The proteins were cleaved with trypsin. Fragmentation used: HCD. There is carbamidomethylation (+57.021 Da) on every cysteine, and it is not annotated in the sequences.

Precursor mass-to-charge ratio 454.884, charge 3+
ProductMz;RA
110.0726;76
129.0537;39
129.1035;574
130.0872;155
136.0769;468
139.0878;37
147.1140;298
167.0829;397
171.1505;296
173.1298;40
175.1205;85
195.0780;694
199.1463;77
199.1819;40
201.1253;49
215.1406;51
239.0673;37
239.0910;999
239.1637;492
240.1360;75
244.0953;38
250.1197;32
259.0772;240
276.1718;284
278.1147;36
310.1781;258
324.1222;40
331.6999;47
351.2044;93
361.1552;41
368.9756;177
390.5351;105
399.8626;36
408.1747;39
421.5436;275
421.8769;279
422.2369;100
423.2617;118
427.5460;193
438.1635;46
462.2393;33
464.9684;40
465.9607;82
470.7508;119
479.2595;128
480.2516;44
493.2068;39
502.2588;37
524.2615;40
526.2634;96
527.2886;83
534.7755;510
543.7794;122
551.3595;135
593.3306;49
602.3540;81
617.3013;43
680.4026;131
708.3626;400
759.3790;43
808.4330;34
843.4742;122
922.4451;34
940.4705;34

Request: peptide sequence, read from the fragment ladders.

A precursor at m/z 454.884 with charge 3+ means a neutral mass of 1361.630 Da.

Stepping through the y ions from the C-terminus, beginning from water plus a proton (19.018):
y1 147.1140: +128.0962 = K
y2 310.1781: +163.0641 = Y
y3 423.2617: +113.0836 = L/I
y4 551.3595: +128.0978 = K
y5 680.4026: +129.0431 = E
y6 843.4742: +163.0716 = Y
Subtract the last y ion from the whole peptide (MH+): 519.16 = a gap, left open

Sequence with mass gaps: [519.16]YEKLYK. L stands for leucine or isoleucine, which have the same mass.

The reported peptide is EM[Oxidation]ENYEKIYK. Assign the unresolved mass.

519.16: EM[Oxidation]EN, 519.164 by calculation
Whole peptide: calculated 1361.617 Da, measured 1361.630.

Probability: 0.99
Ion assignments:
129.1035 → y1-H2O
130.0872 → y1-NH3
136.0769 → Imm-Y
147.1140 → y1
259.0772 → b2-H2O
310.1781 → y2
331.6999 → y5-H2O++
422.2369 → y6++
423.2617 → y3
470.7508 → y7-NH3++
479.2595 → y7++
534.7755 → y8-H2O++
543.7794 → y8++
551.3595 → y4
617.3013 → y9++
680.4026 → y5
843.4742 → y6